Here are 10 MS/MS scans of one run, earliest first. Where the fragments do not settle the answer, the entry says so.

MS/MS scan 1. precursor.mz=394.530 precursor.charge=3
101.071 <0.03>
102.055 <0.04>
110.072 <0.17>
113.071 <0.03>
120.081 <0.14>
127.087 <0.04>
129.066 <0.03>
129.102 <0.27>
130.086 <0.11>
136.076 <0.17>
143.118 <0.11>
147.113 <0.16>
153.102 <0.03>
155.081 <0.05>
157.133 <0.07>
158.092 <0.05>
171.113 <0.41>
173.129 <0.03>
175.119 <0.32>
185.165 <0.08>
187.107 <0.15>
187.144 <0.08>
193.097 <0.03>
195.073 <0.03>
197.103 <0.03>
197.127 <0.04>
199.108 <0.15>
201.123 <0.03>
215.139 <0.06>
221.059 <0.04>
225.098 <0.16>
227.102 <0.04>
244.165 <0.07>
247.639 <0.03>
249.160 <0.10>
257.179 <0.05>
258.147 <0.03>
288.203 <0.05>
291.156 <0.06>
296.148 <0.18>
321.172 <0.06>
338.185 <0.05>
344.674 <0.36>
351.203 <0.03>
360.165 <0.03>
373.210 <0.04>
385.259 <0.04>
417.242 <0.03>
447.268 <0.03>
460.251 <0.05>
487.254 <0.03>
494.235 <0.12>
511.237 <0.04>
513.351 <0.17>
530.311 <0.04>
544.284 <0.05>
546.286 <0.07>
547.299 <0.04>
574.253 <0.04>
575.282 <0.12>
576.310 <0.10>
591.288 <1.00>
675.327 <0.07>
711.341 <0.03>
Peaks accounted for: 147.11 is y1; 351.20 is y3; 511.24 is y4; 171.11 is b2; 129.10 is y1-H2O; 130.09 is y1-NH3; 153.10 is b2-H2O; 143.12 is a2; 591.29 is parent^2+; 101.07 is Q immonium; 120.08 is F immonium
Interpretation: GIRDTQC[+57.0215]GFK
Posterior probability: 90%
Chemical formula: C49H80N16O16S
Bonds covered: 4 of 9
Source protein: Dolichyl-phosphate beta-glucosyltransferase (Alg5, Q9DB25)
Residues the ladder does not order: G1-I2, R3-Q6, G8-F9

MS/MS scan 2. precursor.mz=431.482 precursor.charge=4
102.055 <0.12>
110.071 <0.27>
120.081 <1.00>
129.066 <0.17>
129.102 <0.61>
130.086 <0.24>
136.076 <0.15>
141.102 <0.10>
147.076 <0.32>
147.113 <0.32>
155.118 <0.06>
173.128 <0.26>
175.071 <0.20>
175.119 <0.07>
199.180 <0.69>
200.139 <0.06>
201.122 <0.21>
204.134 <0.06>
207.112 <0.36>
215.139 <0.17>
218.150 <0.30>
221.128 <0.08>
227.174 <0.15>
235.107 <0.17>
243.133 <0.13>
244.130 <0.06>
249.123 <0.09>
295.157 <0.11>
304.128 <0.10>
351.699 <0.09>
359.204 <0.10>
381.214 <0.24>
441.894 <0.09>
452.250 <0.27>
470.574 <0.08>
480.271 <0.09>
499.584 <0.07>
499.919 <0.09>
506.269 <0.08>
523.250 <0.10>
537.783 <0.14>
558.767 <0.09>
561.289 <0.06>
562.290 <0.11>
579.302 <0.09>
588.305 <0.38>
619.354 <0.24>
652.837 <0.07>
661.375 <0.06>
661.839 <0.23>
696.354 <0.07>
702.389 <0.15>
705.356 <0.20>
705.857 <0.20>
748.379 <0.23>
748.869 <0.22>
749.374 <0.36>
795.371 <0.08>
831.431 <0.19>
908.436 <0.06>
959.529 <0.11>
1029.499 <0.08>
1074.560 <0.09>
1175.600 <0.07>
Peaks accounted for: 147.11 is y1; 218.15 is y2; 381.21 is y3; 452.25 is y4; 295.16 is y5^2+; 702.39 is y6; 351.70 is y6^2+; 831.43 is y7; 959.53 is y8; 480.27 is y8^2+; 1074.56 is y9; 537.78 is y9^2+; 1175.60 is y10; 588.31 is y10^2+; 661.84 is y11^2+; 705.36 is y12^2+; 470.57 is y12^3+; 748.87 is y13^2+; 499.58 is y13^3+; 227.17 is b2; 129.10 is y1-H2O; 130.09 is y1-NH3; 200.14 is y2-H2O; 201.12 is y2-NH3; 579.30 is y10-H2O^2+; 652.84 is y11-H2O^2+; 696.35 is y12-H2O^2+; 199.18 is a2; 147.08 is int(SS-CO); 175.07 is int(SS); 207.11 is int(SF-CO); 215.14 is int(EL-CO); 221.13 is int(FT-CO); 235.11 is int(SF); 243.13 is int(EL); 244.13 is int(DK); 249.12 is int(FT); 102.06 is E immonium; 110.07 is H immonium; 120.08 is F immonium; 136.08 is Y immonium; 499.92 is y13^3+ isotope; 705.86 is y12^2+ isotope; 749.37 is y13^2+ isotope
Interpretation: ILSSFTDKELHAYAK
Posterior probability: 99%
Chemical formula: C79H123N19O24
Bonds covered: 13 of 14
Source protein: ATP-dependent translocase ABCB1 (Abcb1a, P21447)
Residues the ladder does not order: none

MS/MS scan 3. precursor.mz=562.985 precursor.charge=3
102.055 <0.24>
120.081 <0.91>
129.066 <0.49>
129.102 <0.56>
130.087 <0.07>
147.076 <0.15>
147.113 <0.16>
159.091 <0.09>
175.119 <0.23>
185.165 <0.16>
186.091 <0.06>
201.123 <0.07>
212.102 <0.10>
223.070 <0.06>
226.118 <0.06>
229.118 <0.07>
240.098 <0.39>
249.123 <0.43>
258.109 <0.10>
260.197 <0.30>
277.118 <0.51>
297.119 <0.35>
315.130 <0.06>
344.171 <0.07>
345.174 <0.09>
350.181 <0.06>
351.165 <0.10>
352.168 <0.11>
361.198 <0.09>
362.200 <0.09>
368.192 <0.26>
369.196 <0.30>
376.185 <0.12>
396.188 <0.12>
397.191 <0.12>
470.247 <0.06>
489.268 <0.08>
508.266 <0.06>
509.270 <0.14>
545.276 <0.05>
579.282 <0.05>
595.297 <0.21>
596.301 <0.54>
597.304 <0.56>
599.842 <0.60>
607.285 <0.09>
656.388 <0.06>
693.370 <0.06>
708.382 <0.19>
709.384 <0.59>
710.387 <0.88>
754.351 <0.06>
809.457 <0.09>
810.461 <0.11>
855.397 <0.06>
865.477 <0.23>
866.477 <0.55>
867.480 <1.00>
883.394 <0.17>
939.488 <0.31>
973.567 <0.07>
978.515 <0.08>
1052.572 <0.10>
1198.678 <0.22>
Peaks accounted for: 147.11 is y1; 260.20 is y2; 973.57 is y8; 1198.68 is y10; 599.84 is y10^2+; 656.39 is y11^2+; 277.12 is b2; 376.19 is b3; 489.27 is b4; 129.10 is y1-H2O; 130.09 is y1-NH3; 249.12 is a2; 102.06 is E immonium; 120.08 is F immonium
Interpretation: FEVIPQSIRLEDLK
Posterior probability: 90%
Chemical formula: C77H127N19O23
Bonds covered: 6 of 13
Source protein: Transmembrane 9 superfamily member 4 (Tm9sf4, Q8BH24)
Residues the ladder does not order: F1-E2, P5-Q6, S7-D12

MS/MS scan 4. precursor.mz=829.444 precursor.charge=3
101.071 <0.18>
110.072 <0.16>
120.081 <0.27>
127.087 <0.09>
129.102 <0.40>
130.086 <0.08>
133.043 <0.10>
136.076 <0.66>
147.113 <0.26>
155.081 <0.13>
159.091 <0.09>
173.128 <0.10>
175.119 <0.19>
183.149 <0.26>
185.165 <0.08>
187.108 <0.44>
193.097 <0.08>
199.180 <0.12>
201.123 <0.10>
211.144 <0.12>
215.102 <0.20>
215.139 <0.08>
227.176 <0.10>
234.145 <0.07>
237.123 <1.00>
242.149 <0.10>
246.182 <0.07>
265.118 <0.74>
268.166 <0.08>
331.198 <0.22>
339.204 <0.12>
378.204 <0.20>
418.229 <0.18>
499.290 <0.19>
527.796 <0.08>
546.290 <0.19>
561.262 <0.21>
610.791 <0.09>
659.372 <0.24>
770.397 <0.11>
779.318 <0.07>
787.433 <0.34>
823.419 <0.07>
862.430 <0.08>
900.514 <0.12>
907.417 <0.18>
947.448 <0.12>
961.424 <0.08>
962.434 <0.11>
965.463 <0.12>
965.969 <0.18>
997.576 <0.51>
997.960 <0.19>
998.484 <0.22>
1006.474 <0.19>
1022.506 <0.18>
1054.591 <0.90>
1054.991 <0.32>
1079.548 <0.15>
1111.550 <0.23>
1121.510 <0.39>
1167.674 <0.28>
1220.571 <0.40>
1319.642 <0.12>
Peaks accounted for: 147.11 is y1; 234.15 is y2; 331.20 is y3; 418.23 is y4; 546.29 is y5; 659.37 is y6; 787.43 is y7; 900.51 is y8; 997.58 is y9; 499.29 is y9^2+; 1054.59 is y10; 527.80 is y10^2+; 1167.67 is y11; 215.10 is b2; 779.32 is b7; 907.42 is b8; 1006.47 is b9; 1121.51 is b10; 561.26 is b10^2+; 1220.57 is b11; 610.79 is b11^2+; 1319.64 is b12; 129.10 is y1-H2O; 130.09 is y1-NH3; 770.40 is y7-NH3; 187.11 is a2; 127.09 is int(GP-CO); 155.08 is int(GP); 183.15 is int(PI-CO); 211.14 is int(PI); 242.15 is int(IQ); 268.17 is int(LGP); 339.20 is int(PIQ); 101.07 is Q immonium; 136.08 is Y immonium
Interpretation: DVGSYQEKVDVVLGPIQLQSPSK
Posterior probability: 99%
Chemical formula: C110H180N28O37
Bonds covered: 17 of 22
Source protein: Scavenger receptor cysteine-rich domain-containing protein DMBT1 (Dmbt1, Q60997)
Residues the ladder does not order: D1-V2, G3-E7

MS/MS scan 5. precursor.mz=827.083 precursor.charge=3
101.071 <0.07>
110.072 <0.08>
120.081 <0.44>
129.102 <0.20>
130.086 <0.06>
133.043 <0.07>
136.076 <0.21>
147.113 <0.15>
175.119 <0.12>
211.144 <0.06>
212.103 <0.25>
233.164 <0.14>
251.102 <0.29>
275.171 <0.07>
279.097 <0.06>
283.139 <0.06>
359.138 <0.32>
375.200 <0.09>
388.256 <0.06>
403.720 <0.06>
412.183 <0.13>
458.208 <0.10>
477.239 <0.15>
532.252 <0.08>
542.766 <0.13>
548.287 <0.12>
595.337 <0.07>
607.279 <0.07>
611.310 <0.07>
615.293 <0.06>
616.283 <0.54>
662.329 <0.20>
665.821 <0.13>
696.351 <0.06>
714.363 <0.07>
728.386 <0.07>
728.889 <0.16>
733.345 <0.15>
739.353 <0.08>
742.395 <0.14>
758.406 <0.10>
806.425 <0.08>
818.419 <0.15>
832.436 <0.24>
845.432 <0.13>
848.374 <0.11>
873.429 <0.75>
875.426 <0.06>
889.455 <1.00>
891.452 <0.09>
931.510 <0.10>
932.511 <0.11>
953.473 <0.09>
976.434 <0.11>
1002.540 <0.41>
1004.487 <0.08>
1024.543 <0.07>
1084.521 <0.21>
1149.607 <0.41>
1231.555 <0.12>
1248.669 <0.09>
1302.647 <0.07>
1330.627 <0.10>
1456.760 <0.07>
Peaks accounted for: 147.11 is y1; 275.17 is y2; 388.26 is y3; 548.29 is y4; 662.33 is y5; 832.44 is y7; 889.46 is y8; 1002.54 is y9; 1149.61 is y10; 1248.67 is y11; 279.10 is b2; 532.25 is b4; 742.40 is b6; 873.43 is b7; 1084.52 is b9; 542.77 is b9^2+; 1231.56 is b10; 616.28 is b10^2+; 1330.63 is b11; 665.82 is b11^2+; 739.35 is b12^2+; 129.10 is y1-H2O; 130.09 is y1-NH3; 607.28 is b10-H2O^2+; 251.10 is a2; 845.43 is a7; 211.14 is int(PI); 212.10 is int(PN); 359.14 is int(PNM[+15.9949]); 375.20 is int(FIGG); 458.21 is int(PNM[+15.9949]V); 595.34 is int(PRPIM); 101.07 is Q immonium; 120.08 is F immonium; 133.04 is C(cam) immonium; 136.08 is Y immonium
Interpretation: DYPRPIMPNM[+15.9949]VFIGGINC[+57.0215]LQK
Posterior probability: 99%
Chemical formula: C110H175N29O30S3
Bonds covered: 15 of 20
Residues the ladder does not order: D1-Y2, P3-R4, P5-I6, P8-N9, G15-I16

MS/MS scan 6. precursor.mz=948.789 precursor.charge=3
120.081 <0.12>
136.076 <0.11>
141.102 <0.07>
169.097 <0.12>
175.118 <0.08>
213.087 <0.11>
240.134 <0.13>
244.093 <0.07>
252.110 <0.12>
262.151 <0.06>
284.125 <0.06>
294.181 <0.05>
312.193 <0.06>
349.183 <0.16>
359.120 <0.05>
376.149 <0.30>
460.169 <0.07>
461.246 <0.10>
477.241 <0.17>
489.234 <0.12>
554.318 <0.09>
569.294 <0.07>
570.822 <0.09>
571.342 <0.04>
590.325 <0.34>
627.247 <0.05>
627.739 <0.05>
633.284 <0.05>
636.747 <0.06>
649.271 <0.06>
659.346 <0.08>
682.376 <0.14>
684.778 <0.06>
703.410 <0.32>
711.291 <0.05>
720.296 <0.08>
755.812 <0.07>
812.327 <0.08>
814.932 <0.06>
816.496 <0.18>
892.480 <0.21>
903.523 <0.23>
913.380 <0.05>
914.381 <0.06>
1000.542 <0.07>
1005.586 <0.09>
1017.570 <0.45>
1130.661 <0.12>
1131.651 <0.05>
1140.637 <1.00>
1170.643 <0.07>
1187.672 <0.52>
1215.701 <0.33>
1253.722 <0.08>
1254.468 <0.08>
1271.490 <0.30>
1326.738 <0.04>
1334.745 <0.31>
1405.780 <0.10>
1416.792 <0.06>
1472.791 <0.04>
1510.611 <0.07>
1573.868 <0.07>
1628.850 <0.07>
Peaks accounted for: 175.12 is y1; 262.15 is y2; 349.18 is y3; 477.24 is y4; 590.33 is y5; 703.41 is y6; 816.50 is y7; 903.52 is y8; 1017.57 is y9; 1130.66 is y10; 1187.67 is y11; 1334.75 is y12; 1405.78 is y13; 1573.87 is y15; 252.11 is b2; 649.27 is b6; 812.33 is b7; 913.38 is b8; 1271.49 is b11; 684.78 is b12^2+; 720.30 is b13^2+; 1510.61 is b14; 755.81 is b14^2+; 1000.54 is y9-NH3; 1170.64 is y11-NH3; 1254.47 is b11-NH3; 627.25 is b11-H2O^2+; 627.74 is b11-NH3^2+; 711.29 is b13-H2O^2+; 141.10 is int(PA-CO); 169.10 is int(PA); 213.09 is int(DP); 240.13 is int(PAA); 244.09 is int(DQ); 284.13 is int(GPE); 359.12 is int(DQD); 460.17 is int(TDQD); 120.08 is F immonium; 136.08 is Y immonium; 914.38 is b8 isotope
Interpretation: NHNGPEYTDQDPAAFGLNSLLLQSSR
Posterior probability: 99%
Chemical formula: C122H186N36O43
Bonds covered: 19 of 25
Source protein: Sucrase-isomaltase, intestinal (Mgam2-ps, A0A571BDS5)
Residues the ladder does not order: N1-H2, N3-E6, D9-D11

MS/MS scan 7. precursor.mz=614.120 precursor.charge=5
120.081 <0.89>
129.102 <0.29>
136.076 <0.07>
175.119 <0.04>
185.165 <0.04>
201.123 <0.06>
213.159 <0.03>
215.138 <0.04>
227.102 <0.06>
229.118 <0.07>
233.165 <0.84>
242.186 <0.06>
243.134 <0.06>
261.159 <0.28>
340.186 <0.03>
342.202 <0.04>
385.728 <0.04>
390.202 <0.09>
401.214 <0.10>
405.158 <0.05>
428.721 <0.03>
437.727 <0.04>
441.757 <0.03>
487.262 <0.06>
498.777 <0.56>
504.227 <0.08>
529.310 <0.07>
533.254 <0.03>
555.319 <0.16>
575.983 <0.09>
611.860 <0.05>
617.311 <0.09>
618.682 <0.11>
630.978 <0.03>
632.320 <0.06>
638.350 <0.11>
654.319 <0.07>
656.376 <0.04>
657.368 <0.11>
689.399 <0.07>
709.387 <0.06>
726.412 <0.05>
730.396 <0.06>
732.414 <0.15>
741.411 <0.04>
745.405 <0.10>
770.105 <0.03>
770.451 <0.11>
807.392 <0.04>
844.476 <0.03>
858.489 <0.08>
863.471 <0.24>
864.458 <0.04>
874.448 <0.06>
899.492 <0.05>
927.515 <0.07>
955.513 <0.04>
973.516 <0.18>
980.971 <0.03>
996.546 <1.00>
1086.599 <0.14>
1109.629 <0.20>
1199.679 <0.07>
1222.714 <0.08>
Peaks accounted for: 638.35 is y5; 709.39 is y6; 844.48 is y15^2+; 807.39 is b12^2+; 980.97 is b15^2+; 654.32 is b15^3+; 129.10 is y1-H2O; 242.19 is y2-H2O; 899.49 is y16-H2O^2+; 120.08 is F immonium; 136.08 is Y immonium
Interpretation: YRDYTFYELKPHIYALANVAYQSLK
Posterior probability: 60%
Not ruled out: other (40%)
Likely co-fragmented peptide: FLEVIKPFC[+57.0215]VILPEIQKPER [z=4] - 175.12 is y1; 261.16 is b2; 390.20 is b3; 401.21 is y3; 529.31 is y4; 657.37 is y5; 770.45 is y6; 996.55 is y8; 1109.63 is y9; 1222.71 is y10

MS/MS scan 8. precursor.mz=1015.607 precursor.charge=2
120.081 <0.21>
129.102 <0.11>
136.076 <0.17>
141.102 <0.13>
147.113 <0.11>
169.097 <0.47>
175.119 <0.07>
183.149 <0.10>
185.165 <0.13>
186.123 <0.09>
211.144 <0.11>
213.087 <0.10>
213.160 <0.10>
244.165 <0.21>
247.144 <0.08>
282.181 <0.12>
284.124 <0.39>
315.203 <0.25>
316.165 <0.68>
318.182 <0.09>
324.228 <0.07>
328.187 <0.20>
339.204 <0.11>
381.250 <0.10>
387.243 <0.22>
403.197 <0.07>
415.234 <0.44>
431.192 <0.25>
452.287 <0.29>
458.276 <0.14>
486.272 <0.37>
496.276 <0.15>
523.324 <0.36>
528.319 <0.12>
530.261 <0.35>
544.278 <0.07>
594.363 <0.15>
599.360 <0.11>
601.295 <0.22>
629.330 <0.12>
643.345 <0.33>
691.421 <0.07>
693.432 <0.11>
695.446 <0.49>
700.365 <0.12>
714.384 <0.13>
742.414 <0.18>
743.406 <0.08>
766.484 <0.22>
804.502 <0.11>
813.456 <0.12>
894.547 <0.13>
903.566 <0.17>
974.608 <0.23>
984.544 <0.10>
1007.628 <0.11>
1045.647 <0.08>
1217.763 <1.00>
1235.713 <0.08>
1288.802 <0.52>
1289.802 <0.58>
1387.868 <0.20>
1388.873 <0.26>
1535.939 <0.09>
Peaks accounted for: 147.11 is y1; 244.17 is y2; 315.20 is y3; 695.45 is y7; 766.48 is y8; 894.55 is y9; 1007.63 is y10; 1217.76 is y12; 1288.80 is y13; 1387.87 is y14; 213.16 is b2; 328.19 is b3; 496.28 is b5; 643.35 is b6; 742.41 is b7; 813.46 is b8; 129.10 is y1-H2O; 185.17 is a2; 282.18 is int(APL); 284.12 is int(DPA); 316.17 is int(PAF); 318.18 is int(AFV); 324.23 is int(PLL); 381.25 is int(VAPL); 415.23 is int(PAFV); 431.19 is int(DPAF); 452.29 is int(PLLQ); 486.27 is int(PAFVA); 523.32 is int(PLLQA); 120.08 is F immonium; 1289.80 is y13 isotope; 1388.87 is y14 isotope
Interpretation: IVDPAFVAPLLQAPALVAPK
Posterior probability: 99%
Chemical formula: C98H160N22O24
Bonds covered: 13 of 19
Source protein: Cytochrome P450 CYP4F16 (Cyp4f16, Q99N17)
Residues the ladder does not order: I1-V2, P4-A5, P9-L10, P14-V17

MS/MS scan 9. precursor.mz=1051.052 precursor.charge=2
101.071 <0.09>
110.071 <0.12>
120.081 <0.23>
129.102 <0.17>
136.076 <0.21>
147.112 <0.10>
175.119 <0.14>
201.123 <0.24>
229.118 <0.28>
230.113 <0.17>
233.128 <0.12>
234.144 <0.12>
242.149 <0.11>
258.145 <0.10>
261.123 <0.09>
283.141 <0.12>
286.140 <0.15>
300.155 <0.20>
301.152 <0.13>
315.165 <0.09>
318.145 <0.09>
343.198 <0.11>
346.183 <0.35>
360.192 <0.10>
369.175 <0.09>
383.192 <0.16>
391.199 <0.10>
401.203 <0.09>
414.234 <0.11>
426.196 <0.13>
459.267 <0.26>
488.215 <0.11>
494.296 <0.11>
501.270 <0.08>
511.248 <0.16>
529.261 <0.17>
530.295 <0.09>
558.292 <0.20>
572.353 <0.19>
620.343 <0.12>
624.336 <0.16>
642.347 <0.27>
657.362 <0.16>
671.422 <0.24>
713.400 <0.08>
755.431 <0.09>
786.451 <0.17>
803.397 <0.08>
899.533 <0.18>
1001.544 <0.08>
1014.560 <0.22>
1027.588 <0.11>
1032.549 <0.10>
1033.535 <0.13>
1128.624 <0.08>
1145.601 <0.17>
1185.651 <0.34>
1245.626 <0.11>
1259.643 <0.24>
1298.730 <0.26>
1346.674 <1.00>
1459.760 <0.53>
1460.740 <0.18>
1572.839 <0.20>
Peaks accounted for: 175.12 is y1; 346.18 is y4; 459.27 is y5; 572.35 is y6; 671.42 is y7; 786.45 is y8; 899.53 is y9; 1014.56 is y10; 1145.60 is y11; 1259.64 is y12; 1346.67 is y13; 1459.76 is y14; 1572.84 is y15; 229.12 is b2; 300.16 is b3; 401.20 is b4; 529.26 is b5; 642.35 is b6; 755.43 is b7; 383.19 is b4-H2O; 511.25 is b5-H2O; 624.34 is b6-H2O; 201.12 is a2; 501.27 is a5; 230.11 is int(TQ); 242.15 is int(QL); 283.14 is int(ATQ-H2O); 301.15 is int(ATQ); 315.17 is int(ISN); 343.20 is int(TQL); 414.23 is int(IATQ); 101.07 is Q immonium
Interpretation: DIATQLISNMDIDVILGGGR
Posterior probability: 99%
Chemical formula: C89H153N25O31S
Bonds covered: 16 of 19
Source protein: Alkaline phosphatase (Alpi, F8VPQ6)
Residues the ladder does not order: D1-I2

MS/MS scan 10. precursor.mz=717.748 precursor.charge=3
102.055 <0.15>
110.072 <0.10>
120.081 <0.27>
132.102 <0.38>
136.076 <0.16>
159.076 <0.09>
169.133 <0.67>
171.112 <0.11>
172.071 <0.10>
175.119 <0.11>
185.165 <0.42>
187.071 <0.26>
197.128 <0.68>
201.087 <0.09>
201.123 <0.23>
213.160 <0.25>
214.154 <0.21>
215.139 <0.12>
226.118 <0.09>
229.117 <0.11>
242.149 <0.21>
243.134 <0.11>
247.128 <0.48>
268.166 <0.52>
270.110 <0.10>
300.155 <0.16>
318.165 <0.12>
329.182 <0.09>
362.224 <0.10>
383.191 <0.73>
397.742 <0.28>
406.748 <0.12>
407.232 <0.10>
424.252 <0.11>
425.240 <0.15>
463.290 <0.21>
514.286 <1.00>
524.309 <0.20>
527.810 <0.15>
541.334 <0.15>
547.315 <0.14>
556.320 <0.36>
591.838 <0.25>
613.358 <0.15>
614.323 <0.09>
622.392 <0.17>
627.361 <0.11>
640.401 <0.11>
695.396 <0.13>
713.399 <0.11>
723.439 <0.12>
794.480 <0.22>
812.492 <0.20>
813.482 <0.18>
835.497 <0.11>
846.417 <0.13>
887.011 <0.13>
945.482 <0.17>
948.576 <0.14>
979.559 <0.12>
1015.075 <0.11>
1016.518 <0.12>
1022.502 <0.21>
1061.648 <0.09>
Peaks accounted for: 132.10 is y1; 247.13 is y2; 318.17 is y3; 514.29 is y5; 613.36 is y6; 242.15 is b2; 329.18 is b3; 541.33 is b5; 640.40 is b6; 812.49 is b8; 229.12 is y2-H2O; 300.16 is y3-H2O; 424.25 is b4-H2O; 425.24 is b4-NH3; 524.31 is b5-NH3; 622.39 is b6-H2O; 723.44 is b7-H2O; 794.48 is b8-H2O; 214.15 is a2; 268.17 is int(PVA); 383.19 is int(PVAD); 102.06 is E immonium
Interpretation: QLSIVVTALEGAAATLVPVADL
Posterior probability: 90%
Chemical formula: C97H167N23O31
Bonds covered: 10 of 21
Source protein: Aminopeptidase NAALADL1 (Naaladl1, Q7M758)
Residues the ladder does not order: Q1-L2, I4-V5, T7-A8, L9-L16, P18-V19

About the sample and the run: organism=Mus musculus. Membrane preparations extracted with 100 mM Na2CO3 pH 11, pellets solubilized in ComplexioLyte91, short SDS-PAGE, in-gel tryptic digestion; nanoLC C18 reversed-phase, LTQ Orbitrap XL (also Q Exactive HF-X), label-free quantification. Conditions of this sample: genotype: wild type; material: intestine; extract: integral membrane fraction (carbonate-extracted); time: adult. For digestion, trypsin was used.